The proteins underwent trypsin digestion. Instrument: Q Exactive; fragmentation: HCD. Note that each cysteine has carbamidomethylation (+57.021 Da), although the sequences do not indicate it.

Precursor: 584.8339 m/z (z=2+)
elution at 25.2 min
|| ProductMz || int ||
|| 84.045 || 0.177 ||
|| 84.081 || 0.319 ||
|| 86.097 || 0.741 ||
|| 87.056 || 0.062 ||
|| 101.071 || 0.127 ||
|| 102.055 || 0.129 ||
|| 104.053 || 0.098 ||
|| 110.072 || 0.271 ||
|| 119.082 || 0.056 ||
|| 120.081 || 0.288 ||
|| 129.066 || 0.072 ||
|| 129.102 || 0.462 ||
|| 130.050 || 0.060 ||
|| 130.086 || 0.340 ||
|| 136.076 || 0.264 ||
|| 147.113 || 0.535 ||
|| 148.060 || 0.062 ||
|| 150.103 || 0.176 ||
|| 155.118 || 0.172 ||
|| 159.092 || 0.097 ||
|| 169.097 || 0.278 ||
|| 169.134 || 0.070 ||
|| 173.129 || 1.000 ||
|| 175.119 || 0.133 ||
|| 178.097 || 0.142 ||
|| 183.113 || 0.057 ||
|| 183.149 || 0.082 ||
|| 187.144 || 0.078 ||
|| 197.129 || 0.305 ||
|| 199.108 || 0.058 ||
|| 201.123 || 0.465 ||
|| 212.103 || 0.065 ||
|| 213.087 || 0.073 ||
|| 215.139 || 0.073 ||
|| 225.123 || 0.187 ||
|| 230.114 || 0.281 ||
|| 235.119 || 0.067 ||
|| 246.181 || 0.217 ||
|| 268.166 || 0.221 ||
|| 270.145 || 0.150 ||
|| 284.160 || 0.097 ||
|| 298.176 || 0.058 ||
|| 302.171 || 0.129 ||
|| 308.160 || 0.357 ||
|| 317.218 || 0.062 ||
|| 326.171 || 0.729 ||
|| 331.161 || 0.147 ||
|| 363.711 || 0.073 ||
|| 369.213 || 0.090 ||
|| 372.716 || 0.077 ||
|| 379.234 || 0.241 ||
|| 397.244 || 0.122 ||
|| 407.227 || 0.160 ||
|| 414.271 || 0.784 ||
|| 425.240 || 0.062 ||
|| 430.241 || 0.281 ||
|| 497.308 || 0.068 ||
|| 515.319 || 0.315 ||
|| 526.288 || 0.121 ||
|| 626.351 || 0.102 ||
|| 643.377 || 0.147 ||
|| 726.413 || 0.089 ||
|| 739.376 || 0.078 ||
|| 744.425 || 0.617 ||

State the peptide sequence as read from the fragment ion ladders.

Precursor m/z = 584.8339, charge = 2+, neutral mass = 1167.653 Da.

The y ladder begins at 19.018 (water plus a proton) and is read from the C-terminus:
y1 147.113: +128.095 = K
y2 246.181: +99.068 = V
y3 317.218: +71.037 = A
y4 414.271: +97.053 = P
y5 515.319: +101.048 = T
y6 643.377: +128.058 = Q
y7 744.425: +101.048 = T
Mass difference, last y ion to MH+: 424.24 = an open gap

Beginning at a proton (1.007), read the b ions from the N-terminus:
b 225.123: +224.116 = an open gap
b 326.171: +101.048 = T
b 425.240: +99.069 = V
b 526.288: +101.048 = T

So far the sequence reads (224.116 Da)TVTQTPAVK, with masses in place of the unread parts.

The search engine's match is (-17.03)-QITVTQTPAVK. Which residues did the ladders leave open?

224.116: (-17.03)-QI, 224.116 by calculation
Calculated mass 1167.650 Da; observed 1167.653 Da.

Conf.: confident, 99%
Ion assignments:
84.045	a1
84.081	Imm-K-NH3
86.097	Imm-L/I
101.071	Imm-Q
129.102	y1-H2O
130.086	y1-NH3
147.113	y1
169.097	internal-PA
173.129	internal-TV-CO
183.113	internal-TV-H2O
187.144	internal-IT-CO
197.129	a2
199.108	internal-TP
201.123	internal-TV
212.103	internal-TQ-H2O
215.139	internal-IT
225.123	b2
230.114	internal-TQ
246.181	y2
268.166	internal-PAV
270.145	internal-TPA
284.160	internal-TVT-H2O
298.176	a3
302.171	internal-TVT
308.160	b3-H2O
317.218	y3
326.171	b3
331.161	internal-TQT
363.711	y7-H2O^2
369.213	internal-TPAV
372.716	y7^2
397.244	y4-NH3
407.227	b4-H2O
414.271	y4
425.240	b4
497.308	y5-H2O
515.319	y5
526.288	b5
626.351	y6-NH3
643.377	y6
726.413	y7-H2O
744.425	y7